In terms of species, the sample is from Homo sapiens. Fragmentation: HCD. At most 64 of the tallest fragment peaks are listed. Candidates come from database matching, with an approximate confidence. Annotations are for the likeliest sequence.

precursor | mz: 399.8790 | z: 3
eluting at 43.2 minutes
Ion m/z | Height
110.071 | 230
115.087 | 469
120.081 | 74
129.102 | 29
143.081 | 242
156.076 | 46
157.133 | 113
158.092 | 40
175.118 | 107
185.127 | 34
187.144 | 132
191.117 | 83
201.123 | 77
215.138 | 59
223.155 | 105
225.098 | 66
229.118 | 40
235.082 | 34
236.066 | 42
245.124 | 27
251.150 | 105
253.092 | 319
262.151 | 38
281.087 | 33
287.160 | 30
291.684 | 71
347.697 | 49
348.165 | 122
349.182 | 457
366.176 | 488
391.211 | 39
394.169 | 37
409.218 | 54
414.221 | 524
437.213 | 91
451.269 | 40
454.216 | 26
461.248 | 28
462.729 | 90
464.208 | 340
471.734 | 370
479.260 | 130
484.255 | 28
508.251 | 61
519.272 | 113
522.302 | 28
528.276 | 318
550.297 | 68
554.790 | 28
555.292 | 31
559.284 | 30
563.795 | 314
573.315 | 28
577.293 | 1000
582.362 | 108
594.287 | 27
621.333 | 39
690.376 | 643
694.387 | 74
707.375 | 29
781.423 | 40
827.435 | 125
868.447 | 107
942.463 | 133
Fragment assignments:
110.071,immonium H
115.087,a2
143.081,b2
157.133,internal AI-CO
158.092,y1-NH3
175.118,y1
185.127,internal AI
201.123,internal ID-CO
223.155,internal HI-CO
225.098,internal DH-CO
229.118,internal ID
245.124,y2-NH3
251.150,internal HI
253.092,internal DH
262.151,y2
349.182,y3
366.176,internal IDH
414.221,y7^2
437.213,internal AIDH
462.729,y8-H2O^2
464.208,y4
471.734,y8^2
479.260,internal IDHI
508.251,b5
519.272,y9-H2O^2
528.276,y9^2
554.790,y10-H2O^2
555.292,y10-H2O^2 13C
559.284,y5-H2O
563.795,y10^2
577.293,y5
621.333,b6
690.376,y6
827.435,y7
942.463,y8
Best match: AAIDHILDSSR - secure
Modified residues: none
Elemental formula: C50H84N16O18
Precursor error: +0.2 ppm
Matched intensity: 82%
Protein match: E3 ubiquitin-protein ligase MGRN1 (MGRN1, O60291)
Location: 431-441
Precursor neutral mass: 1196.615 Da
Order taken from the database: none